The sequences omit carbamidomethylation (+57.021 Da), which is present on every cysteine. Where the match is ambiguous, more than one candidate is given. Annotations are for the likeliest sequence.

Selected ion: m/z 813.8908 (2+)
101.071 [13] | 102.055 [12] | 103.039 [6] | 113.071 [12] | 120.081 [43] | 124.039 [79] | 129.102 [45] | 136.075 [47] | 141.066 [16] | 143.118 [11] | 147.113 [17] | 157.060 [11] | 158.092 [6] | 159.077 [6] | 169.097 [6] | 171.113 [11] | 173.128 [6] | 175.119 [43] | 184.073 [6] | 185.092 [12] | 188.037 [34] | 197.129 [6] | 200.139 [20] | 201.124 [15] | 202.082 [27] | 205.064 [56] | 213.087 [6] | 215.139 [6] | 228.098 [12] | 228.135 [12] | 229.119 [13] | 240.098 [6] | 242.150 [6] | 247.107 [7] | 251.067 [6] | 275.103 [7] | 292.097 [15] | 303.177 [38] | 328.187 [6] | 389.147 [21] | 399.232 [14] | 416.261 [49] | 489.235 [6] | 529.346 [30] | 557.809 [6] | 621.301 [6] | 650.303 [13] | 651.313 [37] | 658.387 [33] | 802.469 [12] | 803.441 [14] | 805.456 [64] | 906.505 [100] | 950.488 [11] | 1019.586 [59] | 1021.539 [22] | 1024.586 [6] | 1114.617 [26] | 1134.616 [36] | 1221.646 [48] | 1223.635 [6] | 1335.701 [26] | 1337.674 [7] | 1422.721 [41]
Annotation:
- 175.119: y1
- 303.177: y3
- 416.261: y4
- 529.346: y5
- 658.387: y6
- 805.456: y7
- 906.505: y8
- 1019.586: y9
- 1134.616: y10
- 1221.646: y11
- 1335.701: y12
- 1422.721: y13
- 205.064: b2
- 292.097: b3
- 158.092: y1-NH3
- 399.232: y4-NH3
- 141.066: b2-CH4SO
- 228.098: b3-CH4SO
- 143.118: LG-CO internal
- 171.113: LG internal
- 184.073: SN-H2O internal
- 197.129: LT-H2O internal
- 201.124: DL-CO internal
- 202.082: SN internal
- 215.139: LT internal
- 229.119: DL internal
- 242.150: LGA internal
- 102.055: E immonium
- 120.081: F immonium
Suggested sequence: GM[Oxidation]SNSDLTFEILGAR - confident, 99%
PTMs: oxidation on M2 | Elemental formula: C68H111N19O25S | Calculated mass: 1625.7719 Da | Precursor mass error: -3.0 ppm | Intensity explained: 60% | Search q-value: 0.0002 | Taxon: Chlorella vulgaris | Residues the ladder does not order: G1-M2, G13-A14

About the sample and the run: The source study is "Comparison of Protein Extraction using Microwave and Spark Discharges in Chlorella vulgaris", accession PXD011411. Organism: Chlorella vulgaris. Recorded for this sample: material: whole cells; treatment: spark discharge; extract: pellet; time: directly processed. The peptides result from digestion with trypsin. Spectra were acquired by HCD fragmentation; the instrument was Q Exactive.